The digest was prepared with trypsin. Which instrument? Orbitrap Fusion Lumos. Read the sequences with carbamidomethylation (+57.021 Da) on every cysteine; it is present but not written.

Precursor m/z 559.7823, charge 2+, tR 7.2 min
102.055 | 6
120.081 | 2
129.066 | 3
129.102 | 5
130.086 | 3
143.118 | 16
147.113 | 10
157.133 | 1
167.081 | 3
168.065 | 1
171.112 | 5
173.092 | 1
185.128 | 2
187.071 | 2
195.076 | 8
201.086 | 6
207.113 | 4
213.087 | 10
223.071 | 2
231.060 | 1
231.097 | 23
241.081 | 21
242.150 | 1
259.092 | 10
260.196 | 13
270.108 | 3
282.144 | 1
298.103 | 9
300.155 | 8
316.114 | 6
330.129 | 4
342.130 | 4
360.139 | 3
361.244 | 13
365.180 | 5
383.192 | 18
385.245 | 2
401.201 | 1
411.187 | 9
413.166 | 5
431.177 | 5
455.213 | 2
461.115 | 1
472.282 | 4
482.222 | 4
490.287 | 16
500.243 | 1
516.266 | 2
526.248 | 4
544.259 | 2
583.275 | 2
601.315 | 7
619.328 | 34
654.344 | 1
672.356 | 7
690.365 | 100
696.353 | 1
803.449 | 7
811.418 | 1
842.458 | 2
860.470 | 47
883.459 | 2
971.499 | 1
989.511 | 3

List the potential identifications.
{"EEGLAEETLK": 0.99}

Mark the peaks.
147.113 y1, 260.196 y2, 361.244 y3, 490.287 y4, 619.328 y5, 690.365 y6, 803.449 y7, 860.470 y8, 989.511 y9, 259.092 b2, 316.114 b3, 129.102 y1-H2O, 130.086 y1-NH3, 601.315 y5-H2O, 672.356 y6-H2O, 842.458 y8-H2O, 971.499 y9-H2O, 241.081 b2-H2O, 298.103 b3-H2O, 411.187 b4-H2O, 482.222 b5-H2O, 102.055 a1, 231.097 a2, 143.118 internal GL-CO, 157.133 internal LA-CO, 171.112 internal GL, 173.092 internal AE-CO, 185.128 internal LA, 187.071 internal EG, 201.086 internal AE, 242.150 internal GLA, 282.144 internal EGL-H2O, 300.155 internal EGL, 330.129 internal AEE, 342.130 internal EET-H2O, 360.139 internal EET, 431.177 internal AEET

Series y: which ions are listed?
y1, y2, y3, y4, y5, y6, y7, y8 and y9.

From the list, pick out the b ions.
b2 and b3.

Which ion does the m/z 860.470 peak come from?
That peak, m/z 860.470, is y8: the last 8 residues (GLAEETLK), charge 1+.

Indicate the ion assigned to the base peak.
That's y6 at m/z 690.365, in other words the last 6 residues (AEETLK), charge 1+.